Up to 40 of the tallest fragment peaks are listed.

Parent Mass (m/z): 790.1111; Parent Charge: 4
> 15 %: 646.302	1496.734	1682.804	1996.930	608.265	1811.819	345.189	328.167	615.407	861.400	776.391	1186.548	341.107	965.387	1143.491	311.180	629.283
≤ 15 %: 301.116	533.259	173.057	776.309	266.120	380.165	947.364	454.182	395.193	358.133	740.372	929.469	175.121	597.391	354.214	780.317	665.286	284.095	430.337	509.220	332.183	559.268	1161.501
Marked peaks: 173.057 [b2], 175.121 [y1], 301.116 [b3], 328.167 [y3-NH3], 341.107 [b4-NH3], 345.189 [y3], 358.133 [b4], 533.259 [y5], 608.265 [int PMGHQG], 629.283 [y6-NH3], 646.302 [y6], 665.286 [b14-NH3^2], 740.372 [y15-NH3^2], 780.317 [b8], 929.469 [y9], 947.364 [b10-H2O], 965.387 [b10], 1143.491 [b12-H2O], 1161.501 [b12], 1186.548 [y12], 1496.734 [y15], 1682.804 [y17], 1811.819 [y18], 1996.930 [y20]
Leading candidate: GDQGPMGHQGPVGQEGEPGRP(ox)GSP(ox)GLP(ox)GMP(ox)GR [30%] / GDQGPMGHQGPVGQEGEP(ox)GRPGSP(ox)GLP(ox)GMP(ox)GR [5%]
The fragments leave the site open.

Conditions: The origin of the sample is Mus musculus. Digestion protease: trypsin. The mass spectrometer used for acquisition was impact II.